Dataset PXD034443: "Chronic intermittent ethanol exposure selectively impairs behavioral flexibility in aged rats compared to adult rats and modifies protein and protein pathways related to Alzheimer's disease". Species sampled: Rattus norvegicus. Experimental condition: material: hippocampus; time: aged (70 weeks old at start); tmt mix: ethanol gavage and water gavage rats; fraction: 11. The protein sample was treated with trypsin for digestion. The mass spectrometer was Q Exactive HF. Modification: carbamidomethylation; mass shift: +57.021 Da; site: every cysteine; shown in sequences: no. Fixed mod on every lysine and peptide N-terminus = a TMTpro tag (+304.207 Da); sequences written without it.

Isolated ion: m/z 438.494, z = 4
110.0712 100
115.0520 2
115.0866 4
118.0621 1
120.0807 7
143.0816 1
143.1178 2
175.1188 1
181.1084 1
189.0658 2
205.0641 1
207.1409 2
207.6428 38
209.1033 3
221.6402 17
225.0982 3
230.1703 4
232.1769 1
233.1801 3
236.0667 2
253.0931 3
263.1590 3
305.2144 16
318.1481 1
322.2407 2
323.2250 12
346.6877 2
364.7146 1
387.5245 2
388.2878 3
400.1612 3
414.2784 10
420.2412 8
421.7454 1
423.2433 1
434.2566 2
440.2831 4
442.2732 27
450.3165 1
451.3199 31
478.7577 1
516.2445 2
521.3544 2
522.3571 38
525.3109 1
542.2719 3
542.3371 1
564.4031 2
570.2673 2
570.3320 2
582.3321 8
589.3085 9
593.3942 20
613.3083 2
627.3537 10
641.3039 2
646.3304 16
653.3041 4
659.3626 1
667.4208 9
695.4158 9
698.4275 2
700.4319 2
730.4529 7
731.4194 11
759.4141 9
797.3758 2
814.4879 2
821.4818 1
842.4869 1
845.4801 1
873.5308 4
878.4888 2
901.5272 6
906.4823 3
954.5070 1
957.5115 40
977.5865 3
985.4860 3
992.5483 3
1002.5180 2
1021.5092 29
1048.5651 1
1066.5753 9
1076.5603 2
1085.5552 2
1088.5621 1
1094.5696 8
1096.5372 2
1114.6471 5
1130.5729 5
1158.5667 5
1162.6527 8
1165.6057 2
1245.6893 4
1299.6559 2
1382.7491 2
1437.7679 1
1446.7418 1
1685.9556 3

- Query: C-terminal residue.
  Lysine, written K.

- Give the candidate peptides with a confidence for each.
  HM[+15.9949]GLFDHAAK, probability 99%

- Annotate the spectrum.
  110.07 immonium H | 957.51 b6-CH4SO+ | 522.36 y2+ | 451.32 y1+ | 1021.51 b6+ | 442.27 b1+ | 593.39 y3+ | 221.64 b1++ | 305.21 intact tag | 646.33 b3+ | 731.42 a4+ | 414.28 a1+ | 589.31 b2+ | 695.42 b4-CH4SO+ | 759.41 b4+ | 582.33 b3-CH4SO+ | 1162.65 y8+ | 1094.57 b7-CH4SO+ | 730.45 y4+ | 120.08 immonium F | 1130.57 a7+ | 1158.57 b7+ | 115.09 AA-CO internal | 1245.69 y9-CH4SO+ | 992.55 y6+ | 225.10 DH-CO internal | 400.16 FDH internal | 209.10 HA internal | 906.48 b5+ | 253.09 DH internal | 878.49 a5+ | 1165.61 b8-CH4SO+ | 143.08 AA internal | 423.24 y5++ | 525.31 b2-CH4SO+ | 205.06 M[+15.9949]G internal | 845.48 y5+ | 842.49 b5-CH4SO+ | 318.15 M[+15.9949]GL internal | 181.11 HA-CO internal

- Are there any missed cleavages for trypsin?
  The peptide contains none.

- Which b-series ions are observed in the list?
  b1, b2, b3, b4, b5, b6 and b7.

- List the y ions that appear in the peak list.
  y1, y2, y3, y4, y5, y6 and y8.